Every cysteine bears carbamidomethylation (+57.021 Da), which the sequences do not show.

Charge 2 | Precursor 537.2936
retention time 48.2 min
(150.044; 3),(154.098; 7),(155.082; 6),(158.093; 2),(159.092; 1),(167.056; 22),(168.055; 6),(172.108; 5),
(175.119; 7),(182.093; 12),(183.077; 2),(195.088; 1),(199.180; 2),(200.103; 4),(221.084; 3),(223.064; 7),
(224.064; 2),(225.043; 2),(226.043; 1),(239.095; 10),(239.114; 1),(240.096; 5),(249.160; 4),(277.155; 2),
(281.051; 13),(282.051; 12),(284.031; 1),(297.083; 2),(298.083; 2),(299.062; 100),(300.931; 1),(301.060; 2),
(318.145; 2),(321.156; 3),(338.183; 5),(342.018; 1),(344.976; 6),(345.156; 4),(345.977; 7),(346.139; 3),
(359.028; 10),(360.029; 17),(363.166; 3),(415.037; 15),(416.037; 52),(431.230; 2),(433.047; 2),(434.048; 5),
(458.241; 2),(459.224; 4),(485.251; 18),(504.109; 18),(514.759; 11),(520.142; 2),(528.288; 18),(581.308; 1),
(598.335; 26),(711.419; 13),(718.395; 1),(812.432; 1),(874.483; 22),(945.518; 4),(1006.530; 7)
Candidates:
#1 QAYLLFYR, probability 0.99
Modified residues: none; Elemental formula: C53H76N12O12; Calculated mass: 1072.5706 Da; Precursor error: +1.9 ppm; Cleavages seen: 7 of 7; Observed mass: 1072.573 Da
Peak identities: 598.335 y4; 874.483 y6; 528.288 prec-H2O++; 485.251 y3; 711.419 y5; 182.093 b2-H2O; 175.119 y1; 172.108 a2; 338.183 y2; 345.156 b3-H2O; 945.518 y7; 200.103 b2; 459.224 b4-NH3; 363.166 b3; 346.139 b3-NH3; 321.156 y2-NH3; 183.077 b2-NH3; 458.241 b4-H2O; 158.093 y1-NH3; 581.308 y4-NH3; 718.395 b6-H2O

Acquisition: Sample conditions: organism: Botrytis cinerea; strain: B05.10; material: mycelium; genotype: wild type; medium: YEPD; extract: anti-lactyllysine enriched tryptic peptides. Proteolysis was carried out with trypsin. Recorded with HCD fragmentation (instrument: Q Exactive HF).